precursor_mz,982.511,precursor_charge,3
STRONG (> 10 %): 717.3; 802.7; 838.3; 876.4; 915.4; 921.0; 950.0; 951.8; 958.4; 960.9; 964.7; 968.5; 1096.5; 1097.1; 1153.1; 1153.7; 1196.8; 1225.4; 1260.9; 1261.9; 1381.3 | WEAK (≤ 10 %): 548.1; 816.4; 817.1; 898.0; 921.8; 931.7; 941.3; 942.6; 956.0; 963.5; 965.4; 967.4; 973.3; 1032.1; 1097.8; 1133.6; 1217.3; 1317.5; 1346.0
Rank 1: LAAGLAGSLEEQMAGLRQQEQNIINYK, probability 99%
Formula: C126H209N37O42S
Explained intensity: 55%
Backbone bonds with an ion: 14 of 26
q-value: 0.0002
Source protein: Alpha-actinin-3 (Actn3, O88990)
Residues: 669-695
Labelled peaks:
1260.9 y(22)++
1225.4 y(21)++
802.7 y(13)++
1196.8 y(20)++
717.3 y(11)++
1153.1 y(19)++
838.3 y(14)++
1381.3 y(25)++
1096.5 y(18)++
963.5 b(19)++
1032.1 y(17)++
1317.5 y(23)++
1346.0 y(24)++
967.4 y(16)++
817.1 y(21)+++

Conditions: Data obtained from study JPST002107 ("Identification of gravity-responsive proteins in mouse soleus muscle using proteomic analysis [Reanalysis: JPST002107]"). Sample: Mus musculus. Proteins were subjected to digestion with trypsin. Precursors were fragmented using CID; instrument: LTQ Orbitrap Elite. Expect fragment mass errors of up to 0.5 m/z.